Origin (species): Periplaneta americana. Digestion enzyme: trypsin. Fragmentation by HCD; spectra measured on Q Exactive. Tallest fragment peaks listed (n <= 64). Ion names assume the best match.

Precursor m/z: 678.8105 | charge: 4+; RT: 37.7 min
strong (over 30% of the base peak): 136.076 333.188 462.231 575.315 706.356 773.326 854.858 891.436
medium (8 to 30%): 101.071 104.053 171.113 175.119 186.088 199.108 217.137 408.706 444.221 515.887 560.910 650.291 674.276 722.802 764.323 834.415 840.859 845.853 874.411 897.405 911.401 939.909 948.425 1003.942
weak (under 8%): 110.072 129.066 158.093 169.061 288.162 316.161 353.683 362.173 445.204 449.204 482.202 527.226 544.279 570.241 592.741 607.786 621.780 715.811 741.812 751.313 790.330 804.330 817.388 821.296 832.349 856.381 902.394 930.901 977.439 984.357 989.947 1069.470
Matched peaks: 462.23 is y4 | 773.33 is b13^2+ | 575.32 is y5 | 706.36 is y6 | 854.86 is b14^2+ | 333.19 is y3 | 891.44 is y8 | 136.08 is Imm-Y | 104.05 is Imm-M | 1003.94 is b17^2+ | 939.91 is b16^2+ | 186.09 is int(GQ) | 911.40 is b15^2+ | 515.89 is b13^3+ | 874.41 is y8-NH3 | 834.42 is y7 | 101.07 is Imm-Q | 171.11 is a2 | 175.12 is y1 | 408.71 is y7-H2O^2+ | 845.85 is b14-H2O^2+ | 650.29 is b11^2+ | 764.32 is b13-H2O^2+ | 199.11 is b2 | 444.22 is y4-H2O | 715.81 is b12^2+ | 977.44 is b8 | 817.39 is y7-NH3 | 288.16 is y5^2+ | 449.20 is b4 | 110.07 is Imm-H | 544.28 is b5-H2O | 158.09 is y1-NH3 | 570.24 is b14^3+ | 902.39 is b15-H2O^2+ | 445.20 is y4-NH3 | 621.78 is b10^2+ | 362.17 is b3 | 316.16 is y3-NH3 | 930.90 is b16-H2O^2+ | 1069.47 is b18^2+ | 353.68 is y6^2+
Interpretation: TPYSLYHDQHGMDYLGQMIEGTR 0.99
Modifications: none | Theoretical neutral mass: 2711.2108 Da | Backbone bonds with an ion: 16 of 22 | Order not fixed by the main ion series: T1-P2, L5-D8, Q9-H10, G21-T22